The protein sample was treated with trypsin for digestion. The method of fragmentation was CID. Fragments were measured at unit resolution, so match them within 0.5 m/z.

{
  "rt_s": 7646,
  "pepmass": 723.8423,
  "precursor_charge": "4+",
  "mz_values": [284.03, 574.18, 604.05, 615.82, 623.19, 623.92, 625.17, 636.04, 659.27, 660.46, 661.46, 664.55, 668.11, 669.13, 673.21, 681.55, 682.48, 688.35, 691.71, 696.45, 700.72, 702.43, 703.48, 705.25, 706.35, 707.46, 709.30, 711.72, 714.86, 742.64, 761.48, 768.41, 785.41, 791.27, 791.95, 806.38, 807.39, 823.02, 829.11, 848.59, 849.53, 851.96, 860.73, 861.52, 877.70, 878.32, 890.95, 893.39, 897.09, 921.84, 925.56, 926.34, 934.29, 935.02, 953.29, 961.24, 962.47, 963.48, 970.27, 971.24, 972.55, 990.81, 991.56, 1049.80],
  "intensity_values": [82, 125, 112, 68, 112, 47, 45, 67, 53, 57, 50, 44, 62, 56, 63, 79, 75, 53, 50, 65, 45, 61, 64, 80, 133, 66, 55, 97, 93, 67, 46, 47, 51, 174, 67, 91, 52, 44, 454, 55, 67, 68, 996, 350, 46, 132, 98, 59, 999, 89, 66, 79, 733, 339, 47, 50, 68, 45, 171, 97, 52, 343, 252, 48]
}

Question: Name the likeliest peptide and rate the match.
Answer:
1) GFGFIEREDGSDVFVHFSAIAEDGYK	99%

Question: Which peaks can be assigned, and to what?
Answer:
791.95  y14++
921.84  y17++
791.27  y21+++
897.09  b16++ or y24+++
970.27  b17++ or y18-H2O++